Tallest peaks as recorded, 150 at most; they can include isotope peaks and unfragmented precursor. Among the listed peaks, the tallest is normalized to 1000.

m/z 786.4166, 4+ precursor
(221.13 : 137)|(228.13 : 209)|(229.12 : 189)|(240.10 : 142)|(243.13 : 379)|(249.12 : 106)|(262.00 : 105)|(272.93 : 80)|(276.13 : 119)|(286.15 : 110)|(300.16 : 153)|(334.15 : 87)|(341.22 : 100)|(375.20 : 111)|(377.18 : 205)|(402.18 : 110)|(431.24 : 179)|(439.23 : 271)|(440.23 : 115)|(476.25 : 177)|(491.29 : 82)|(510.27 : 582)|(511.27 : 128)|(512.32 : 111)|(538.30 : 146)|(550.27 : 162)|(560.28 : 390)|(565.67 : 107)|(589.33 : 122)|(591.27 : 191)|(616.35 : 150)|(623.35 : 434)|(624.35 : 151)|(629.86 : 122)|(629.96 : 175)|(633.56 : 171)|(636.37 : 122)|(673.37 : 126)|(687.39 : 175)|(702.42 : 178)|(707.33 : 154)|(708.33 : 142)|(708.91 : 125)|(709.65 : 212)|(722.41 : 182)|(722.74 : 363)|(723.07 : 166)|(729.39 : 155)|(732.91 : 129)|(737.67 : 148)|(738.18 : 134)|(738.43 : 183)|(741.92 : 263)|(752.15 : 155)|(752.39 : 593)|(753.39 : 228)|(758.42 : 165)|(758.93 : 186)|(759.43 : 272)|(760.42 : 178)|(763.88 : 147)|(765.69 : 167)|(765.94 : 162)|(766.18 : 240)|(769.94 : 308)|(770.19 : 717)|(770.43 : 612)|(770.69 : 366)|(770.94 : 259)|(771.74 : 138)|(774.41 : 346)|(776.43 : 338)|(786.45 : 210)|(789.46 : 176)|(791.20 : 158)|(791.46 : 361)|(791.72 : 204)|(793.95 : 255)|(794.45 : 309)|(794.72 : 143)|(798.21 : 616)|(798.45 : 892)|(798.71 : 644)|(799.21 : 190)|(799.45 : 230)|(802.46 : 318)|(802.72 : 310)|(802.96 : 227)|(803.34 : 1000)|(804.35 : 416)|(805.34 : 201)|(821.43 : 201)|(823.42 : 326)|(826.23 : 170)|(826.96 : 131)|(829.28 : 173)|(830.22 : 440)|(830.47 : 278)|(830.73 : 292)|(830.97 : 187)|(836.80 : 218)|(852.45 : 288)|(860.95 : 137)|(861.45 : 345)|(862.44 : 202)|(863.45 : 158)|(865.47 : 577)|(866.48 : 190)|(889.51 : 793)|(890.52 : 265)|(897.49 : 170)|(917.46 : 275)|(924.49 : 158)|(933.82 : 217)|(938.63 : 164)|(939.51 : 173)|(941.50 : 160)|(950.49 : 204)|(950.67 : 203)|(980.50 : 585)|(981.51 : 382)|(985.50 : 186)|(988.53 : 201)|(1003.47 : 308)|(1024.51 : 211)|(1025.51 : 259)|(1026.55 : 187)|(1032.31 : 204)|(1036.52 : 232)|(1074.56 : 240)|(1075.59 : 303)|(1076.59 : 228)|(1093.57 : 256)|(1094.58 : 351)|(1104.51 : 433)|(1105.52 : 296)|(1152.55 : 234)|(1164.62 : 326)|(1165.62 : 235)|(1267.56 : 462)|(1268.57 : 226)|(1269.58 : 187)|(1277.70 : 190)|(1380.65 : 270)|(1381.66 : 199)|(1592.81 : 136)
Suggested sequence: unknown
Neutral mass: 3141.637 Da

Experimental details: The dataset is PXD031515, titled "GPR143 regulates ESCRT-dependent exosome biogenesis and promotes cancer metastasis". The biological source of the sample is Homo sapiens. The mass spectrometer was Q Exactive.